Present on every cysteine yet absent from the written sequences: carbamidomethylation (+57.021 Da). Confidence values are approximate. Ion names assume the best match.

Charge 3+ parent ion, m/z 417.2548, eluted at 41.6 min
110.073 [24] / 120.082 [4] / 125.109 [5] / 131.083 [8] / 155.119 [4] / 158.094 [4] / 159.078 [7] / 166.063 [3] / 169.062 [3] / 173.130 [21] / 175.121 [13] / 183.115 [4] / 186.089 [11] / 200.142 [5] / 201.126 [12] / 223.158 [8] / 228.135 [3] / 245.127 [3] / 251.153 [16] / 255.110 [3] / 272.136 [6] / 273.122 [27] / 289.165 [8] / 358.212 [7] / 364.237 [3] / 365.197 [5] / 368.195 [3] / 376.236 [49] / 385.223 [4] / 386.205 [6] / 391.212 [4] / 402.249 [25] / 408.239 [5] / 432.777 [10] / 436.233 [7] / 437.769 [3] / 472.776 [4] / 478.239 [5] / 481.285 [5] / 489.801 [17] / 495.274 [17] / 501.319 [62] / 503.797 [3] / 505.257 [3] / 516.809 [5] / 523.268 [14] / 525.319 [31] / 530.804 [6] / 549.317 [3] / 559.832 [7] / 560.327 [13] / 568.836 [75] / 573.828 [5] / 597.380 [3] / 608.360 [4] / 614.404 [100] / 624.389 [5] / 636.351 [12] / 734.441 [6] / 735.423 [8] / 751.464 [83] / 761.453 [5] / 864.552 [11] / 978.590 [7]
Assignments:
| m/z | ion |
|---|---|
| 110.073 | imm(H) |
| 131.083 | SA-CO internal |
| 158.094 | y1-NH3 |
| 159.078 | SA internal |
| 173.130 | a2 |
| 175.121 | y1 |
| 183.115 | b2-H2O |
| 186.089 | AN internal |
| 200.142 | NL-CO internal |
| 201.126 | b2 |
| 223.158 | LH-CO internal |
| 228.135 | NL internal |
| 251.153 | LH internal |
| 255.110 | SAN-H2O internal |
| 272.136 | y2-NH3 |
| 273.122 | SAN internal |
| 289.165 | y2 |
| 358.212 | a4 |
| 364.237 | LHL internal |
| 365.197 | NLH internal |
| 368.195 | b4-H2O |
| 376.236 | y6++ |
| 385.223 | y3-NH3 |
| 386.205 | b4 |
| 402.249 | y3 |
| 432.777 | y7++ |
| 436.233 | ANLH internal |
| 481.285 | b5-H2O |
| 489.801 | y8++ |
| 501.319 | y4 |
| 516.809 | y9-NH3++ |
| 525.319 | y9++ |
| 559.832 | y10-H2O++ |
| 560.327 | y10-NH3++ |
| 568.836 | y10++ |
| 597.380 | y5-NH3 |
| 608.360 | a6 |
| 614.404 | y5 |
| 636.351 | b6 |
| 734.441 | y6-NH3 |
| 751.464 | y6 |
| 864.552 | y7 |
| 978.590 | y8 |
Proposed peptide: LSANLHLVLNR
ID confidence: 0.99
Modifications: none; Intensity explained: 87%; Bonds covered: 10 of 10; Source protein: E3 ubiquitin-protein ligase SMURF2 (SMURF2, Q9HAU4); Position in protein: 330-340; Taxon: Homo sapiens

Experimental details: The material is from Homo sapiens. Proteins were proteolysed with trypsin. The spectra were recorded with HCD fragmentation.